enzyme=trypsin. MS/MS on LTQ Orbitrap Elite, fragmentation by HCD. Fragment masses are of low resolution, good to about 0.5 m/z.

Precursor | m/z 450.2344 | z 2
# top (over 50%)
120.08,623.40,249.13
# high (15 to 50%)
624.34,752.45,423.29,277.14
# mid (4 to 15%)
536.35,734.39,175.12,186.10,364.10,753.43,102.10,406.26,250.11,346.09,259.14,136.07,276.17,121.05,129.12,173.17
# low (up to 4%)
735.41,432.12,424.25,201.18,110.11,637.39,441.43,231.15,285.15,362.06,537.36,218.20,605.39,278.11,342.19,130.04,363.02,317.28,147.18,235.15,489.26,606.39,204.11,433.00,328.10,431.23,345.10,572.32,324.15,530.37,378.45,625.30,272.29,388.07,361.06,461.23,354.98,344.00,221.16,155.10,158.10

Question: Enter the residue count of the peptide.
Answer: Residues: 7.

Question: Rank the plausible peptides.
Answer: FESIFTR (firm, 99%)

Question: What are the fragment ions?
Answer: y1 (175.12), a2 (249.13), y2 (276.17), b2 (277.14), b3-18 (346.09), b3 (364.10), y3-17 (406.26), y3 (423.29), y3 isotope (424.25), y4 (536.35), y4 isotope (537.36), y5-18 (605.39), y5 (623.40), b5 (624.34), b5 isotope (625.30), y6-18 (734.39), y6 (752.45), y6 isotope (753.43)

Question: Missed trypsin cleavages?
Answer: There are none.

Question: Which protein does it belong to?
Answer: DUF2225 domain-containing protein (Ccel_1682, B8I2P0, Ruminiclostridium cellulolyticum), residues 67 to 73.

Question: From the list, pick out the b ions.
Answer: b2, b3 and b5.